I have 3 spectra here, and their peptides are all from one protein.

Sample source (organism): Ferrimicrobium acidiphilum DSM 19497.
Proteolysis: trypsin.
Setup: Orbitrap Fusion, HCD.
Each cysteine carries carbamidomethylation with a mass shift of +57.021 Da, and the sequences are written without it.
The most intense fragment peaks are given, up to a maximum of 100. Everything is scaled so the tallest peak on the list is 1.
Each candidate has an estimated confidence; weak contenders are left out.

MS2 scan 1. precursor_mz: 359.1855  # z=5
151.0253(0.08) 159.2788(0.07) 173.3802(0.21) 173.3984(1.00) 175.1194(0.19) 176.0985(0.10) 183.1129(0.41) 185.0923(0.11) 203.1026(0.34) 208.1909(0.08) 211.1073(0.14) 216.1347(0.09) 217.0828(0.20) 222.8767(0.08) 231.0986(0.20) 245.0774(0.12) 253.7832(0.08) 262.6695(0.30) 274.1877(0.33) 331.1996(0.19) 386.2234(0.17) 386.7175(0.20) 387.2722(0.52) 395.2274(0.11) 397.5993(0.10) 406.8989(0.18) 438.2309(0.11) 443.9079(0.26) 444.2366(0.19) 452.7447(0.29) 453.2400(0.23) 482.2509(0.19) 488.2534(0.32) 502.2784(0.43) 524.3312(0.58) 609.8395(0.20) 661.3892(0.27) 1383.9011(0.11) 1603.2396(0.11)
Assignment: TEVDESKVDQHHIVR
ID confidence: confident, 99%
Fragment annotation: 524.3312 = y4, 387.2722 = y3, 502.2784 = y8^2+, 203.1026 = a2, 274.1877 = y2, 488.2534 = y12^3+, 262.6695 = y4^2+, 452.7447 = y7^2+, 661.3892 = y5, 609.8395 = y10^2+, 386.7175 = y6-NH3^2+, 231.0986 = b2, 217.0828 = int(ES), 331.1996 = y5^2+, 175.1194 = y1, 406.8989 = y10^3+, 245.0774 = int(DE), 395.2274 = y6^2+, 216.1347 = int(SK)

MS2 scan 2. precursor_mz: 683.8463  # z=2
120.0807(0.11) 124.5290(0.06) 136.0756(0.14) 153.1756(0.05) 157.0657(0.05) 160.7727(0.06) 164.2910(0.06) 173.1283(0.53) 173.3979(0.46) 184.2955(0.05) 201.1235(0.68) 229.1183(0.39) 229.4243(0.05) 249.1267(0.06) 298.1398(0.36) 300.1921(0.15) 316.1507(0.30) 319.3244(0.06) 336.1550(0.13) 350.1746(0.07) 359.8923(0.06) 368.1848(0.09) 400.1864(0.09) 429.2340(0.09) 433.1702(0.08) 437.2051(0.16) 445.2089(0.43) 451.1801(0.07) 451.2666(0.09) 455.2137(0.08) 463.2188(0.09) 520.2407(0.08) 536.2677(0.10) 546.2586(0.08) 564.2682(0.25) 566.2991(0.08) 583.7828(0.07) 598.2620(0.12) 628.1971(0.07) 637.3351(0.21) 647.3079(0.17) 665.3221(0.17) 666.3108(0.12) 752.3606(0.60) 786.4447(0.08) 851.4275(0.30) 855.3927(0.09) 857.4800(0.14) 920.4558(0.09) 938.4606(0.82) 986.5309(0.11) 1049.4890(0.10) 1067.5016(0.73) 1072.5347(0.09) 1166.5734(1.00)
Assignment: TVVESVDADRYL
ID confidence: confident, 99%
Fragment annotation: 1166.5734 = y10, 938.4606 = y8, 1067.5016 = y9, 201.1235 = b2, 752.3606 = y6, 173.1283 = a2, 229.1183 = int(VE), 298.1398 = int(VES-H2O), 316.1507 = int(VES), 851.4275 = y7, 637.3351 = y5, 300.1921 = b3, 136.0756 = imm. Y, 1049.4890 = y9-H2O, 429.2340 = b4, 1072.5347 = b10, 920.4558 = y8-H2O, 451.2666 = y3, 566.2991 = y4, 583.7828 = y10^2+

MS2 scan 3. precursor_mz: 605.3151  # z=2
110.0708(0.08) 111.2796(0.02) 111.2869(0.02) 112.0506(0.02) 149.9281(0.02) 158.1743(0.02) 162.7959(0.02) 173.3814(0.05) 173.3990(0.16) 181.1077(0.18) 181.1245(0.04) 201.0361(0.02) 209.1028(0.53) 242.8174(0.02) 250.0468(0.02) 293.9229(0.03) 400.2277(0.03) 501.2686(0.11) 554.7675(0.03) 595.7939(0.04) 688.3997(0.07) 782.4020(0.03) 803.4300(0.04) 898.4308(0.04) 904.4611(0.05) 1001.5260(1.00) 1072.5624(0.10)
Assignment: HAPTDQ(deam)ASLLR
ID confidence: probable, 90%
Fragment annotation: 1001.5260 = y9, 209.1028 = b2, 181.1077 = a2, 501.2686 = y9^2+, 1072.5624 = y10, 110.0708 = imm. H, 688.3997 = y6, 904.4611 = y8, 803.4300 = y7

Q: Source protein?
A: Prolyl tripeptidyl peptidase (ptpA2, A0A0D8FVB9).

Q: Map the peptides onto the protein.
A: TEVDESKVDQHHIVR (195-209), TVVESVDADRYL (245-256), HAPTDQASLLR (666-676).

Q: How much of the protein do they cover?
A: Of the 697 residues in the protein, the peptides cover 38, or 5%.